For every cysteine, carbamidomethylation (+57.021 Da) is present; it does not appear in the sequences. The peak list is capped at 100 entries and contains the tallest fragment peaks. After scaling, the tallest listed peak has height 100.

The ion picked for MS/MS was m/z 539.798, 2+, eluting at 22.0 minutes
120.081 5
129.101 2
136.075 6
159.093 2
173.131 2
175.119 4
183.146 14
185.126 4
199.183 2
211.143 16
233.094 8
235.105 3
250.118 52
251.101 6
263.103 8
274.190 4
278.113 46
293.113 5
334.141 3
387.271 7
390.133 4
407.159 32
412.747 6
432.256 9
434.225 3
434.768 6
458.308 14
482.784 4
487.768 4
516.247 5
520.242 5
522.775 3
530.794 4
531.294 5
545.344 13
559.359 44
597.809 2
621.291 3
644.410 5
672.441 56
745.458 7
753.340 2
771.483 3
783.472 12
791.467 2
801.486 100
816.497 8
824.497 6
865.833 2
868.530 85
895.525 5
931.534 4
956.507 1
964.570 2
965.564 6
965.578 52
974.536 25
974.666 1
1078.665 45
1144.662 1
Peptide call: NYEITALVR
Reliability: 0.99
Competing matches: nothing close
Elemental formula: C48H79N13O15
Calculated mass: 1077.5819 Da
Cleavages seen: 8 of 8
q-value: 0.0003
Neutral mass: 1077.581 Da
Identified fragments: imm. Y (136.075), y1 (175.119), a2 (250.118), y2 (274.190), b2 (278.113), YE internal (293.113), y3 (387.271), b3-17 (390.133), b3 (407.159), y4 (458.308), y8^2+ (482.784), b4 (520.242), p-18^2+ (530.794), p-17^2+ (531.294), y5 (559.359), b5 (621.291), y6 (672.441), y7-18 (783.472), y7 (801.486)

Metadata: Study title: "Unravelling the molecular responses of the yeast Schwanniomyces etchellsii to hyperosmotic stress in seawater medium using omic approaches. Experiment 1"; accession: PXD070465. Experimental condition: organism: Schwanniomyces etchellsii; strain: CECT 11406; material: yeast cells. Digested with trypsin. Note that the instrument was TripleTOF 6600+.